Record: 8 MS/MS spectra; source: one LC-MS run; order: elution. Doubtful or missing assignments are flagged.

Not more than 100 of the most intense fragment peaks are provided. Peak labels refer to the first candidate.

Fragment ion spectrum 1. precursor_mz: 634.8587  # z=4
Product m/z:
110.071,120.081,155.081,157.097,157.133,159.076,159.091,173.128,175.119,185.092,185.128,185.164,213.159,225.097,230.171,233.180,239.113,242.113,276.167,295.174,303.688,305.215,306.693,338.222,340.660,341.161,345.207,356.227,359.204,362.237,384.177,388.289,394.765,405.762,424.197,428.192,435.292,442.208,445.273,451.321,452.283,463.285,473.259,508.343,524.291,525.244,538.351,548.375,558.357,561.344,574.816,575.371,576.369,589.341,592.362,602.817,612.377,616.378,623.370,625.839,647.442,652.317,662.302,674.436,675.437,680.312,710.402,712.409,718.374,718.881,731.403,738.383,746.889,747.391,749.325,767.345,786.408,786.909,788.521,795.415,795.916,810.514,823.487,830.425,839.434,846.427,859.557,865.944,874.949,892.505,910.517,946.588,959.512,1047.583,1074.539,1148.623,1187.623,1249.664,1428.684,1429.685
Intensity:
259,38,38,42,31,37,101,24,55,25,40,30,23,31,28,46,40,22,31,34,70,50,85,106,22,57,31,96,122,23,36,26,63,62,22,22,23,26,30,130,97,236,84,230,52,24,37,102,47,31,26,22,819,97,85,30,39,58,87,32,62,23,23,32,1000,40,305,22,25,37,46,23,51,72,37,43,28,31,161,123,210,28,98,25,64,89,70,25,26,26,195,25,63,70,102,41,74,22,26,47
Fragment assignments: {"110.071": "imm(H)", "155.081": "int(PG)", "157.097": "int(SP-CO)", "157.133": "int(LA-CO)", "159.076": "int(AS)", "159.091": "imm(W)", "185.092": "int(SP)", "185.128": "int(LA)", "185.164": "int(IV-CO)", "213.159": "int(IV)", "225.097": "int(HS)", "239.113": "int(TH)", "242.113": "int(SPG)", "305.215": "whole tag", "341.161": "int(PGW)", "362.237": "b1", "428.192": "int(SPGW)", "435.292": "a2", "442.208": "int(PGWT)", "445.273": "b2-H2O", "451.321": "y1", "463.285": "b2", "508.343": "y2", "524.291": "y7²⁺", "548.375": "a3", "558.357": "b3-H2O", "574.816": "y8²⁺", "576.369": "b3", "623.370": "y3", "647.442": "a4", "675.437": "b4", "680.312": "int(PGWTTH)", "710.402": "y4", "718.374": "y10²⁺", "718.881": "y10²⁺ iso1", "738.383": "y11-NH3²⁺", "746.889": "y11²⁺", "747.391": "y11²⁺ iso1", "786.408": "y12-H2O²⁺", "786.909": "y12-NH3²⁺", "788.521": "b5", "795.415": "y12²⁺", "795.916": "y12²⁺ iso1", "823.487": "y5", "830.425": "y13-NH3²⁺", "859.557": "b6", "865.944": "y14-NH3²⁺", "892.505": "y6-H2O", "910.517": "y6", "946.588": "b7", "1047.583": "y7", "1148.623": "y8", "1249.664": "y9"}
Candidates:
#1 (+304.21)-GTIVLASPGWTTHSISDGK(+304.21) selected as M+1, 99%
Formula: C101[13C]14H185N25[15N]4O34
Monoisotopic mass: 2534.3990 Da
Matched intensity: 70%
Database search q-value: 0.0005
Residues whose order the peaks leave open: none

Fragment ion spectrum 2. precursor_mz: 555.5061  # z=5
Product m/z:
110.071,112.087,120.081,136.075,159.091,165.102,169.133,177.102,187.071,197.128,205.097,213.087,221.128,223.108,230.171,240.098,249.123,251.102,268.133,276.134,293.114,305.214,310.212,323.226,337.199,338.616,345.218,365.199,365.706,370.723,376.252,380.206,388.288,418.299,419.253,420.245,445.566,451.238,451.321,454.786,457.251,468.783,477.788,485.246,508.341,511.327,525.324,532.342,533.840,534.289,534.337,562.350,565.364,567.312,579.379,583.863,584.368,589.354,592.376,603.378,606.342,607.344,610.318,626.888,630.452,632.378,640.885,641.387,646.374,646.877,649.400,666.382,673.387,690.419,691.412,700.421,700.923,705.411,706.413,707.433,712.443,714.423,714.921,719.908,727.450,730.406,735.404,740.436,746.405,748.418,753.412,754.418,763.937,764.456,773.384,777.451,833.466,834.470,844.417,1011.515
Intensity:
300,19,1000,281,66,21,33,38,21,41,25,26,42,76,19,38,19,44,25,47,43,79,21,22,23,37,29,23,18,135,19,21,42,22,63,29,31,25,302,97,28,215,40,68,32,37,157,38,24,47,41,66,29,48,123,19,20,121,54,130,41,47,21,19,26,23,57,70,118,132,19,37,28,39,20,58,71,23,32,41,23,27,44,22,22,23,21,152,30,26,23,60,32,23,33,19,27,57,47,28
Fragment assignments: {"110.071": "imm(H)", "120.081": "imm(F)", "136.075": "imm(Y)", "169.133": "int(PV-CO)", "197.128": "int(PV)", "221.128": "int(TF-CO)", "223.108": "int(SY-CO)", "249.123": "int(TF)", "251.102": "int(SY)", "276.134": "int(FQ)", "293.114": "int(YE)", "305.214": "whole tag", "310.212": "int(PVI)", "370.723": "b4²⁺", "419.253": "b1", "451.321": "y1", "468.783": "b6²⁺", "525.324": "b7²⁺", "532.342": "b2", "534.289": "y6-NH3²⁺", "562.350": "y2-NH3", "579.379": "y2", "589.354": "b8²⁺", "603.378": "b3", "646.374": "b9²⁺", "646.877": "b9²⁺ iso1", "690.419": "y3-NH3", "707.433": "y3", "712.443": "a4", "719.908": "b10²⁺", "740.436": "b4", "754.418": "b11-H2O²⁺"}
Candidates:
#1 (+304.21)-NLAHPVIQNFSYETFQQK(+304.21) selected as M+1, 99%
Formula: C115[13C]14H196N28[15N]4O35
Monoisotopic mass: 2771.4892 Da
Matched intensity: 64%
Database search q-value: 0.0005
Residues whose order the peaks leave open: P5-V6, S11-F15

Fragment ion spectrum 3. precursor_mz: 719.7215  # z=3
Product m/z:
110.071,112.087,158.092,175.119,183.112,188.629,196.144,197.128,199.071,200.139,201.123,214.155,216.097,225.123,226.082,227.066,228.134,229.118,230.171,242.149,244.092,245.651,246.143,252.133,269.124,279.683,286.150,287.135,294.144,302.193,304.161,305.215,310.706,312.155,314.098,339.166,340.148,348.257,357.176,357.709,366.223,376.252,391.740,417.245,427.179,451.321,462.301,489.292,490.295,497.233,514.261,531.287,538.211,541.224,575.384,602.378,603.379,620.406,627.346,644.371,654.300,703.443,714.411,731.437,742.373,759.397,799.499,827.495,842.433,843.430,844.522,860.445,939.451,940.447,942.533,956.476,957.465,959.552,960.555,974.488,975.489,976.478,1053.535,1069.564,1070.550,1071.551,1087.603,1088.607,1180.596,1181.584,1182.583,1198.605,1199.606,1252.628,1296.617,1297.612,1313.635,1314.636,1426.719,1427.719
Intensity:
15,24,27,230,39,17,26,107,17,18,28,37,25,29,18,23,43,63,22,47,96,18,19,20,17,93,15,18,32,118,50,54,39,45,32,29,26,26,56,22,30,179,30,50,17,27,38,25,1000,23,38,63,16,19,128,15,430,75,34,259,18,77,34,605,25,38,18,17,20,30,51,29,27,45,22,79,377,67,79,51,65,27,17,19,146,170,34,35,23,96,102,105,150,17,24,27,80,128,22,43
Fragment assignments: {"112.087": "imm(R-NH3)", "158.092": "y1-NH3", "175.119": "y1", "199.071": "int(N(-17.03)T)", "200.139": "int(NL-CO)", "201.123": "int(ID-CO)", "214.155": "int(LQ-CO)", "216.097": "int(DQ-CO)", "228.134": "int(NL)", "229.118": "int(ID)", "242.149": "int(LQ)", "244.092": "int(DQ)", "286.150": "y2-H2O", "287.135": "y2-NH3", "294.144": "int(IN(-17.03)T-H2O)", "304.161": "y2", "305.215": "whole tag", "312.155": "int(IN(-17.03)T)", "314.098": "int(N(-17.03)TD)", "339.166": "int(QIN(-17.03))", "348.257": "a1", "357.176": "int(QID)", "376.252": "b1", "417.245": "y3", "427.179": "int(IN(-17.03)TD)", "462.301": "a2", "490.295": "b2", "514.261": "y4-NH3", "531.287": "y4", "575.384": "a3", "603.379": "b3", "627.346": "y5-NH3", "644.371": "y5", "703.443": "a4", "714.411": "b4-NH3", "731.437": "b4", "742.373": "y6-NH3", "759.397": "y6", "827.495": "b5-NH3", "842.433": "y7-H2O", "843.430": "y7-NH3", "844.522": "b5", "860.445": "y7", "939.451": "y8-H2O", "940.447": "y8-NH3", "957.465": "y8", "959.552": "b6", "960.555": "b6 iso1", "1070.550": "y9", "1071.551": "y9 iso1", "1087.603": "b7", "1088.607": "b7 iso1", "1180.596": "y10-H2O", "1181.584": "y10-NH3", "1182.583": "y10-NH3 iso1", "1198.605": "y10", "1199.606": "y10 iso1", "1296.617": "y11-NH3", "1297.612": "y11-NH3 iso1", "1313.635": "y11", "1314.636": "y11 iso1", "1426.719": "y12"}
Candidates:
#1 (+304.21)-ANLQIDQIN(-17.03)TDLNLER, 75%
#2 something else, 25%

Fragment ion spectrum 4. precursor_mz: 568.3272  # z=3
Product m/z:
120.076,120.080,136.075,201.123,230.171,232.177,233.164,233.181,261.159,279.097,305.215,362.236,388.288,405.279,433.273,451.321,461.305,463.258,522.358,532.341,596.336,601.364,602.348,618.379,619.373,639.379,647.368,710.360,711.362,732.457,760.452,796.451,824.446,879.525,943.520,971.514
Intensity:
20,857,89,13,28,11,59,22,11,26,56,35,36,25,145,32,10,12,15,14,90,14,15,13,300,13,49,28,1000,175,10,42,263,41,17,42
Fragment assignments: {"120.080": "imm(F)", "136.075": "imm(Y)", "233.164": "int(IF-CO)", "261.159": "int(IF)", "279.097": "int(YD)", "305.215": "whole tag", "362.236": "b1", "405.279": "a2", "433.273": "b2", "451.321": "y1", "522.358": "y2", "596.336": "b3", "601.364": "y3-H2O", "602.348": "y3-NH3", "619.373": "y3", "711.362": "b4", "732.457": "y4", "796.451": "a5", "824.446": "b5", "879.525": "y5", "943.520": "a6", "971.514": "b6"}
Candidates:
#1 (+304.21)-GAYDIFLN(-17.03)AK(+304.21), 75%
#2 something else, 25%

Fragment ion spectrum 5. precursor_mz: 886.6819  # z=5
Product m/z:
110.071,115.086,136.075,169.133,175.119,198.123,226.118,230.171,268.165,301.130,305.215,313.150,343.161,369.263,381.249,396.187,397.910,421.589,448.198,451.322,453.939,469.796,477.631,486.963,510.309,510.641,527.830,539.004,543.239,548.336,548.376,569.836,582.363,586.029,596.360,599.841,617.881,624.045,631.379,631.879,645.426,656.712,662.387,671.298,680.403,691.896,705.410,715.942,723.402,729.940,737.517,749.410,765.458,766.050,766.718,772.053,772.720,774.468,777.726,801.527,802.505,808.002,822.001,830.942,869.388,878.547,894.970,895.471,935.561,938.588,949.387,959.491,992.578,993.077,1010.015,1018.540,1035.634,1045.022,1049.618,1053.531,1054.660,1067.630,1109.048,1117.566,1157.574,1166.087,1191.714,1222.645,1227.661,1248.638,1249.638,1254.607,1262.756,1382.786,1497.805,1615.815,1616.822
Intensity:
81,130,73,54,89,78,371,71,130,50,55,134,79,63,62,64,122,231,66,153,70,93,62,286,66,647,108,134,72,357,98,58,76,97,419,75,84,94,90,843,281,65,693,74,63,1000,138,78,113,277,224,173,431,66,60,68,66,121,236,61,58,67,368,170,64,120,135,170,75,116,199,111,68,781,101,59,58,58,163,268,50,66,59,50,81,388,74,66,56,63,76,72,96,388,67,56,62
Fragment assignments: {"110.071": "imm(H)", "136.075": "imm(Y)", "198.123": "int(PQ-CO)", "226.118": "int(PQ)", "268.165": "int(APV)", "301.130": "int(YH)", "305.215": "whole tag", "313.150": "int(PQS)", "343.161": "int(LND)", "369.263": "b1²⁺", "381.249": "int(PVAL)", "397.910": "b5³⁺", "421.589": "b6³⁺", "451.322": "y1", "453.939": "b7³⁺", "469.796": "y5²⁺", "486.963": "b8³⁺", "510.641": "b9³⁺", "527.830": "b4²⁺", "543.239": "int(PQSTE)", "548.336": "b10³⁺", "548.376": "y2", "569.836": "y7²⁺", "586.029": "b11³⁺", "596.360": "b5²⁺", "624.045": "b12³⁺", "631.879": "b6²⁺", "645.426": "y3", "662.387": "b13³⁺", "671.298": "int(PQSTEQ)", "680.403": "b7²⁺", "691.896": "y9²⁺", "729.940": "b8²⁺", "737.517": "b1", "749.410": "y10²⁺", "765.458": "b9²⁺", "777.726": "y17³⁺", "801.527": "y4", "822.001": "b10²⁺", "830.942": "y11²⁺", "878.547": "b11²⁺", "894.970": "y12²⁺", "895.471": "y12²⁺ iso1", "935.561": "b12²⁺", "938.588": "y5", "959.491": "y13²⁺", "993.077": "b13²⁺", "1010.015": "y14²⁺", "1045.022": "y15-NH3²⁺", "1049.618": "b14²⁺", "1053.531": "y15²⁺", "1054.660": "b4", "1067.630": "y6", "1109.048": "y16-NH3²⁺", "1117.566": "y16²⁺", "1157.574": "y17-NH3²⁺", "1166.087": "y17²⁺", "1191.714": "b5", "1262.756": "b6", "1382.786": "y9", "1497.805": "y10"}
Candidates:
#1 (+304.21)-K(+304.21)PGYHAPVALLNDIPQSTEQYDPFAEHRPPK(+304.21) selected as M+1, 98%
Formula: C184[13C]21H314N46[15N]6O56
Monoisotopic mass: 4427.3848 Da
Matched intensity: 81%
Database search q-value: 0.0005
Residues whose order the peaks leave open: P2-Y4, P23-F24

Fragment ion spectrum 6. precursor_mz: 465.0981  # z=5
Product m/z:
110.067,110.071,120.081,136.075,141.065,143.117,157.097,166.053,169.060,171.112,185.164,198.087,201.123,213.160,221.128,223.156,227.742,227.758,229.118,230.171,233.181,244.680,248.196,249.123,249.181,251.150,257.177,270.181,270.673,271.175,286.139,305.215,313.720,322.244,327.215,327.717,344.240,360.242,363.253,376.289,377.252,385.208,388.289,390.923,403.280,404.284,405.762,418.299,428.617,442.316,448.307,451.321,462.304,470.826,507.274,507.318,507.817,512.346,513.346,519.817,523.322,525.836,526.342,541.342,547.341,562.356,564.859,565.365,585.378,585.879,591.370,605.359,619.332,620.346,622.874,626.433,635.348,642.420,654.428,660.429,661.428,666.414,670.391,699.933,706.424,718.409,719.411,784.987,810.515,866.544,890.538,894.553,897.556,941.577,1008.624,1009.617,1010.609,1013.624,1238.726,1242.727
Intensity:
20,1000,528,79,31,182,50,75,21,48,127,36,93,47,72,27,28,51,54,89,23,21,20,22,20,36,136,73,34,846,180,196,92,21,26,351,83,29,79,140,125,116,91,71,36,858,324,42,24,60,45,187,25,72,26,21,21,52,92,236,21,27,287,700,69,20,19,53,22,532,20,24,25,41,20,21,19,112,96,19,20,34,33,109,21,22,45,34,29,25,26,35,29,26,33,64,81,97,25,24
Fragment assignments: {"110.071": "imm(H)", "120.081": "imm(F)", "141.065": "int(T(-18.01)G)", "143.117": "int(GI-CO)", "157.097": "int(VG)", "171.112": "int(GI)", "185.164": "int(LV-CO)", "201.123": "int(ID-CO)", "213.160": "int(LV)", "223.156": "int(HL-CO)", "229.118": "int(ID)", "251.150": "int(HL)", "270.181": "int(LVG)", "271.175": "b2²⁺", "286.139": "int(GID)", "305.215": "whole tag", "327.717": "b3²⁺", "376.289": "a1", "377.252": "b4²⁺", "385.208": "int(VGID)", "390.923": "y5³⁺", "404.284": "b1", "405.762": "b5²⁺", "428.617": "y6³⁺", "442.316": "y2²⁺", "451.321": "y1", "462.304": "b6²⁺", "470.826": "y3²⁺", "512.346": "y4²⁺", "513.346": "a2", "519.817": "b7²⁺", "541.342": "b2", "585.879": "y5²⁺", "626.433": "a3", "642.420": "y6²⁺", "654.428": "b3", "699.933": "y7²⁺", "784.987": "y9²⁺", "810.515": "b5"}
Candidates:
#1 (+304.21)-VHLVGIDIFT(-18.01)GK(+304.21)K(+304.21), 90%
Formula: C91[13C]21H184N20[15N]6O25
Monoisotopic mass: 2320.4453 Da
Precursor mass error: +3.8 ppm
Matched intensity: 75%
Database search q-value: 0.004
Residues whose order the peaks leave open: none

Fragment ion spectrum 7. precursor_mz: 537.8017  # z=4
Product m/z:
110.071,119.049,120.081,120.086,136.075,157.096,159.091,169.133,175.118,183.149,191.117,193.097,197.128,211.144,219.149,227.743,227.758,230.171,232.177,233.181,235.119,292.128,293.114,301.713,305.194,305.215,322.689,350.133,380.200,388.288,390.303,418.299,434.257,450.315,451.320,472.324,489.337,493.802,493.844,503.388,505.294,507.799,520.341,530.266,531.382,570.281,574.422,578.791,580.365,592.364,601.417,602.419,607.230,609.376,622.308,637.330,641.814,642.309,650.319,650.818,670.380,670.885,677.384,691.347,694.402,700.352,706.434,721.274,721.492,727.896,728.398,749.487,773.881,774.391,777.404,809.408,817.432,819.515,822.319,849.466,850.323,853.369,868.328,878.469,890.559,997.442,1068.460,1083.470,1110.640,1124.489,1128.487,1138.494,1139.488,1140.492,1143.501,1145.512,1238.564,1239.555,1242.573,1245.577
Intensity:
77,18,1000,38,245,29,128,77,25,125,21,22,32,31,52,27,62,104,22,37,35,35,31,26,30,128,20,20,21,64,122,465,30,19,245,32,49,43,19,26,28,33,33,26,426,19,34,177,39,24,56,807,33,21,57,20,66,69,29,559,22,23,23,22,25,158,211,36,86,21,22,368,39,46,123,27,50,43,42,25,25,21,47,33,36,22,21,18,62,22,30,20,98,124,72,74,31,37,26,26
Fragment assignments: {"120.081": "imm(F)", "157.096": "int(VG)", "169.133": "int(PV-CO)", "197.128": "int(PV)", "305.215": "whole tag", "390.303": "a1", "418.299": "b1", "451.320": "y1", "503.388": "a2", "530.266": "y6²⁺", "531.382": "b2", "570.281": "y7-NH3²⁺", "574.422": "a3", "578.791": "y7²⁺", "580.365": "y2", "602.419": "b3", "622.308": "y8²⁺", "641.814": "y9-H2O²⁺", "642.309": "y9-NH3²⁺", "650.818": "y9²⁺", "677.384": "y3-NH3", "691.347": "y10-H2O²⁺", "694.402": "y3", "700.352": "y10²⁺", "721.492": "a4", "749.487": "b4", "773.881": "y11²⁺", "809.408": "y12²⁺"}
Candidates:
#1 (+304.21)-IIAFVGSPVEDNEK(+304.21) with a sodium ion in place of a proton (+21.982 Da); the site is not settled, 90%

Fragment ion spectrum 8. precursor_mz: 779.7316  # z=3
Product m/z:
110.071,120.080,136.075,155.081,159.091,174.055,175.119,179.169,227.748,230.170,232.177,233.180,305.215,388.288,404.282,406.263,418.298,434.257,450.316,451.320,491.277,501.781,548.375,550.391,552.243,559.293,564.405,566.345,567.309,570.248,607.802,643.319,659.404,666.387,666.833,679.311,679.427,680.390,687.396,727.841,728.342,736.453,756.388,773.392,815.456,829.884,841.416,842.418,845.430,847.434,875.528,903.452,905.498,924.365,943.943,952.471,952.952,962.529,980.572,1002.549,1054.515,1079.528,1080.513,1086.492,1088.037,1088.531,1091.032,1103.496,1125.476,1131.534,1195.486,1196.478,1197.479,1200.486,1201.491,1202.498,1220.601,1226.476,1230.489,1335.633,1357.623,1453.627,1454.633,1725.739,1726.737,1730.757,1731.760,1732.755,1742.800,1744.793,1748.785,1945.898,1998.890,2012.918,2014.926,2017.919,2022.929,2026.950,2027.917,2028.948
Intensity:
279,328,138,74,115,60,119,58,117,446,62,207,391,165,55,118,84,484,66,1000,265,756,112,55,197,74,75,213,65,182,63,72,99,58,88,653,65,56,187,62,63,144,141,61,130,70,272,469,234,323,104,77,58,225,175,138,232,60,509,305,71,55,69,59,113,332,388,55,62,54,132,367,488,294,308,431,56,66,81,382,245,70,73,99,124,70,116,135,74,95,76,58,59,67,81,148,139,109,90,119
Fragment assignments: nothing assigned
Candidates: no peptide assigned

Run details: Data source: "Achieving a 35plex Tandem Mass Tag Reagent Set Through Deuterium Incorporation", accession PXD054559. Biological source: Homo sapiens. Experimental condition: material: cells. Digestion protease: trypsin. Fragmentation by HCD.